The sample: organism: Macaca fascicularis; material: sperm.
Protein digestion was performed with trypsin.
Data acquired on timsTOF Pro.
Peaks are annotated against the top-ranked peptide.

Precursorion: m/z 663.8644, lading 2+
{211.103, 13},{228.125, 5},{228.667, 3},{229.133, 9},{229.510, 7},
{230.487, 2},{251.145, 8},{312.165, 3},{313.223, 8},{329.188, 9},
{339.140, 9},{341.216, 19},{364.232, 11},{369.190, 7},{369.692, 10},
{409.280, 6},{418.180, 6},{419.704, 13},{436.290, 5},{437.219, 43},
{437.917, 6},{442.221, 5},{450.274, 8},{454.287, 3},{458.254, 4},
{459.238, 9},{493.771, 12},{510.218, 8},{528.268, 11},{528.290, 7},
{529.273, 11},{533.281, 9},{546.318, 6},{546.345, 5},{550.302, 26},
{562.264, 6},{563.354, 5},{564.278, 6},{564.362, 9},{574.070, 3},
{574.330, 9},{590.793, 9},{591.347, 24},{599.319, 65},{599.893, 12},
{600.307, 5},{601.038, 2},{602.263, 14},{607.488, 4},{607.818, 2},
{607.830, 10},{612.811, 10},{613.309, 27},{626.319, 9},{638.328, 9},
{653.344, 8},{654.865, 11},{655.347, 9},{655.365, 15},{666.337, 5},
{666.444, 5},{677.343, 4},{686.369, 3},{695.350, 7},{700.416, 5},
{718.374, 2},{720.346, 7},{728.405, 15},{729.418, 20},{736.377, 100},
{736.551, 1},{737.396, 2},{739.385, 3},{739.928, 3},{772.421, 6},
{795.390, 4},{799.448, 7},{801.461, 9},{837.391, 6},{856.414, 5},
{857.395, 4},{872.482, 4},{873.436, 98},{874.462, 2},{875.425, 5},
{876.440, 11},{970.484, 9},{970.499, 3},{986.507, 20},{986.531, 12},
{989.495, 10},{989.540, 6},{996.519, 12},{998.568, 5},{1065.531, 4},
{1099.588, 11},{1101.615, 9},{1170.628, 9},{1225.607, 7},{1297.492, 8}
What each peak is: 211.103 [b2-NH3] | 312.165 [y3-NH3] | 313.223 [a3] | 329.188 [y3] | 341.216 [b3] | 364.232 [internal-LIH] | 436.290 [b4-H2O] | 437.219 [y8^2] | 493.771 [y9^2] | 528.290 [y5] | 550.302 [y10^2] | 574.330 [b5-NH3] | 591.347 [b5] | 599.319 [y6] | 654.865 [precursor-H2O^2] | 655.365 [precursor-NH3^2] | 700.416 [a6] | 728.405 [b6] | 736.377 [y7] | 799.448 [b7] | 856.414 [y8-NH3] | 873.436 [y8] | 986.531 [y9] | 998.568 [b9] | 1099.588 [y10]
Match: LNLIHHAAQGPR (prob. 99%)
Mods: none
Formula: C58H95N21O15
Calculated monoisotopic mass: 1325.7317 Da
Precursor neutral mass: 1325.714 Da